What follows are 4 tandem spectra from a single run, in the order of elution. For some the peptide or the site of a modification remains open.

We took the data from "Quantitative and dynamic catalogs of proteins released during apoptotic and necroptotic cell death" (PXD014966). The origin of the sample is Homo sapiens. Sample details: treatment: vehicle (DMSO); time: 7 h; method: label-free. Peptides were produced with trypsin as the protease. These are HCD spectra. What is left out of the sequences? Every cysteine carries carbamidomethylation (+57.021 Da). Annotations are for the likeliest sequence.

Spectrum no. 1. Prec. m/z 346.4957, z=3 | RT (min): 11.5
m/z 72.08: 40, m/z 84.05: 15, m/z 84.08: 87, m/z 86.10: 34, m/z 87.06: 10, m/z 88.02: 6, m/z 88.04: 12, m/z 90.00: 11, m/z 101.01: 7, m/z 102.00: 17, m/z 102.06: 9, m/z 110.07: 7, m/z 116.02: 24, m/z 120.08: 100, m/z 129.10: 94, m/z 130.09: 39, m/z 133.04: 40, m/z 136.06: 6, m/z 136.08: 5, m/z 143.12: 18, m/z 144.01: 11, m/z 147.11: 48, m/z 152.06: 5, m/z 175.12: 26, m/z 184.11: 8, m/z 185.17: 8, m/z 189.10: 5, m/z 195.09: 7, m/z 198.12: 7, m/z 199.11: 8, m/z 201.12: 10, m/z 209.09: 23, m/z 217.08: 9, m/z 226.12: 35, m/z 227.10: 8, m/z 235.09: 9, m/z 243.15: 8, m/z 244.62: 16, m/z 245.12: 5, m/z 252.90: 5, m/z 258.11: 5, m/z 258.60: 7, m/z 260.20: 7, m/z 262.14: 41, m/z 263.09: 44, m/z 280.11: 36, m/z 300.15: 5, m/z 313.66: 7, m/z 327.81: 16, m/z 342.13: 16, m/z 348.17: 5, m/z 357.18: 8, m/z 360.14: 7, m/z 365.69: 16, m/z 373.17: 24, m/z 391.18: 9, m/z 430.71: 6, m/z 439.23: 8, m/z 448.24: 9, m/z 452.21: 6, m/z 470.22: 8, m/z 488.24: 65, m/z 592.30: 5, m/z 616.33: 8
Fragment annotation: 147.11 [y1+] | 262.14 [y2+] | 391.18 [y3+] | 488.24 [y4+] | 244.62 [y4++] | 616.33 [y5+] | 365.69 [y6++] | 439.23 [y7++] | 129.10 [y1-H2O+] | 130.09 [y1-NH3+] | 373.17 [y3-H2O+] | 470.22 [y4-H2O+] | 300.15 [y5-NH3++] | 357.18 [y6-NH3++] | 430.71 [y7-NH3++] | 133.04 [a1+] | 280.11 [a2+] | 342.13 [int. PED] | 84.05 [immonium E-H2O] | 84.08 [immonium K-NH3] | 87.06 [immonium N] | 88.04 [immonium D] | 102.06 [immonium E] | 120.08 [immonium F]
Candidate sequences:
1. CFNKPEDK, probability 99%
Monoisotopic mass: 1036.4648 Da
Intensity explained: 59%
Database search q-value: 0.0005

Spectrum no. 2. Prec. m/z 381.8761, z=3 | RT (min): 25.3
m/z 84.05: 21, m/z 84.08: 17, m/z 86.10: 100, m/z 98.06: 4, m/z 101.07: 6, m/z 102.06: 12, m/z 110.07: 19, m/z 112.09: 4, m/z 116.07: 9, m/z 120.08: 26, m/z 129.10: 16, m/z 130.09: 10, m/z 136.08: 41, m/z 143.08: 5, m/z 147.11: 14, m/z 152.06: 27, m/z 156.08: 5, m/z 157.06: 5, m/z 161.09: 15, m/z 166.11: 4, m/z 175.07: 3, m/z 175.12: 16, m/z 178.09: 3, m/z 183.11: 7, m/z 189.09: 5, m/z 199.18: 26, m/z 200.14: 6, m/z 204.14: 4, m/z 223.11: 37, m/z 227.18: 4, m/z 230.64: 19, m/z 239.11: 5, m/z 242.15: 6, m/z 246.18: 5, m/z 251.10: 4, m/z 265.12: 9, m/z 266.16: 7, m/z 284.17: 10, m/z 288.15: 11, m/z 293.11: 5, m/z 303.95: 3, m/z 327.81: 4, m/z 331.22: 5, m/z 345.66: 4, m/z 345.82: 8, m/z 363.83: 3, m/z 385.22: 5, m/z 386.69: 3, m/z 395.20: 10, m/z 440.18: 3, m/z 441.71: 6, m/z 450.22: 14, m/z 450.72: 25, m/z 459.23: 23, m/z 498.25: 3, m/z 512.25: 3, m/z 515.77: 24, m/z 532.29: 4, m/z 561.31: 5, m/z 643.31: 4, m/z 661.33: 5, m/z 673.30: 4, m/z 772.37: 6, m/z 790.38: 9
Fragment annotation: 175.12 [y1+] | 331.22 [y2+] | 166.11 [y2++] | 230.64 [y3++] | 288.15 [y4++] | 345.66 [y5++] | 395.20 [y6++] | 459.23 [y7++] | 515.77 [y8++] | 227.18 [b2+] | 673.30 [y5-NH3+] | 772.37 [y6-NH3+] | 386.69 [y6-NH3++] | 450.22 [y7-H2O++] | 450.72 [y7-NH3++] | 199.18 [a2+] | 242.15 [int. LQ] | 84.05 [immonium E-H2O] | 86.10 [immonium L/I] | 101.07 [immonium Q] | 102.06 [immonium E] | 112.09 [immonium R-NH3]
Candidate sequences:
1. LLQVDDERR, probability 99%
Monoisotopic mass: 1142.6044 Da
Intensity explained: 47%
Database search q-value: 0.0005

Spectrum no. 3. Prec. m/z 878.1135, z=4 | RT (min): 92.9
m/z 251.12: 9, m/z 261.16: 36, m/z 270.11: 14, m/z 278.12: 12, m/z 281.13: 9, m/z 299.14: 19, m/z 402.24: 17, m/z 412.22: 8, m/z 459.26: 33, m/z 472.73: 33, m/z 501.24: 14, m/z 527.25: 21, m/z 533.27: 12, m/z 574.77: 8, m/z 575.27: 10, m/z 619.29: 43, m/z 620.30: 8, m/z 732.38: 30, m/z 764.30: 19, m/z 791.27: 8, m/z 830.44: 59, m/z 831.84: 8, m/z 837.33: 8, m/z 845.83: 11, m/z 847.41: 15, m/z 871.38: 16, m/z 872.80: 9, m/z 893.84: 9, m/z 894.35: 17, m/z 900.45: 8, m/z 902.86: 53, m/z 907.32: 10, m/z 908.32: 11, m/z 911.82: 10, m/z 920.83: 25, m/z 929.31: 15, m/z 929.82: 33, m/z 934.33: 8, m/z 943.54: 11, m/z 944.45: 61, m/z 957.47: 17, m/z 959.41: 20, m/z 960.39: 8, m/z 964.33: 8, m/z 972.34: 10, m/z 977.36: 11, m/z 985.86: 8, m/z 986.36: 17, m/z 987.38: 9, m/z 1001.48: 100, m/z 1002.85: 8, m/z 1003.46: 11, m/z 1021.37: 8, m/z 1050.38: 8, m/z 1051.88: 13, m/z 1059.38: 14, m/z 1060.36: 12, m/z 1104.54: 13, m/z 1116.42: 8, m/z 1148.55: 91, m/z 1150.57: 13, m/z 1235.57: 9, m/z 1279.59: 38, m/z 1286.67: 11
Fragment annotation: 402.24 [y4+] | 459.26 [y5+] | 619.29 [y6+] | 732.38 [y7+] | 847.41 [y8+] | 944.45 [y9+] | 472.73 [y9++] | 1001.48 [y10+] | 501.24 [y10++] | 1148.55 [y11+] | 574.77 [y11++] | 1279.59 [y12+] | 261.16 [b2+] | 920.83 [b16++] | 1059.38 [b18++] | 911.82 [b16-H2O++] | 1050.38 [b18-H2O++] | 270.11 [int. GPD] | 278.12 [int. YN] | 281.13 [int. PNS-H2O] | 299.14 [int. PNS] | 412.22 [int. PNSL] | 527.25 [int. PNSLD] | 575.27 [y11++ iso1]
Candidate sequences:
1. LFPNSLDQTDMHGDSEYNIMFGPDICGPGTK + an iron(III) ion in place of three protons (+52.911 Da) (site open), probability 40%

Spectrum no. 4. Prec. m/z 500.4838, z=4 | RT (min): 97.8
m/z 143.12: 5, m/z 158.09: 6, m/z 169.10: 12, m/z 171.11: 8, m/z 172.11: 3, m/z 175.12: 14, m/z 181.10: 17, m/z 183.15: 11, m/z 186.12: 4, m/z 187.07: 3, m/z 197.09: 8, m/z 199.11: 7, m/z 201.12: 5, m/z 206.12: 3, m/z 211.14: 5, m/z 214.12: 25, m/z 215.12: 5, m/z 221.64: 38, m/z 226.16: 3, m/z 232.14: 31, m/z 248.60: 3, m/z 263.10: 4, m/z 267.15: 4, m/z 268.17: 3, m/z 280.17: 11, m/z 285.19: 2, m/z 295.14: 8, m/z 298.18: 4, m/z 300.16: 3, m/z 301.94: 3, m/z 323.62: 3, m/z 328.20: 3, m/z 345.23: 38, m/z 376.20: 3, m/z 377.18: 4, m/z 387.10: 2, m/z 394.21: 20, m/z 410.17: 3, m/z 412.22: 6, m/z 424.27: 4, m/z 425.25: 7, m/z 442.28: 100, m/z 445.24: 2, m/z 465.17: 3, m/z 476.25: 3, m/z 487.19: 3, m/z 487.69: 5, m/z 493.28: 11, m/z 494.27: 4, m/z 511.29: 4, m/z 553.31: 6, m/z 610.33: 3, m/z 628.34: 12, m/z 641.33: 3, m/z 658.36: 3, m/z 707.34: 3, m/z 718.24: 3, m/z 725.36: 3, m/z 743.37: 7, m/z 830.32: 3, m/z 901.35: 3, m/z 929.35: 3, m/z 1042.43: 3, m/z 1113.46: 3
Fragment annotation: 175.12 [y1+] | 232.14 [y2+] | 345.23 [y3+] | 442.28 [y4+] | 221.64 [y4++] | 628.34 [y6+] | 743.37 [y7+] | 214.12 [b2+] | 412.22 [b4+] | 511.29 [b5+] | 658.36 [b6+] | 158.09 [y1-NH3+] | 328.20 [y3-NH3+] | 424.27 [y4-H2O+] | 425.25 [y4-NH3+] | 553.31 [y5-H2O+] | 610.33 [y6-H2O+] | 725.36 [y7-H2O+] | 197.09 [b2-NH3+] | 394.21 [b4-H2O+] | 493.28 [b5-H2O+] | 494.27 [b5-NH3+] | 641.33 [b6-NH3+] | 186.12 [a2+] | 143.12 [int. AV-CO] | 171.11 [int. AV] | 181.10 [int. PT-H2O] | 183.15 [int. PL-CO] | 187.07 [int. GE] | 199.11 [int. PT] | 201.12 [int. TV] | 211.14 [int. PL] | 267.15 [int. FF-CO] | 268.17 [int. PLG] | 280.17 [int. PTV-H2O] | 295.14 [int. FF] | 298.18 [int. PTV] | 445.24 [int. PTVF]
Candidate sequences:
1. VNPTVFFDIAVDGEPLGR plus an iron(III) ion in place of three protons (+52.911 Da), site not determined, probability 90%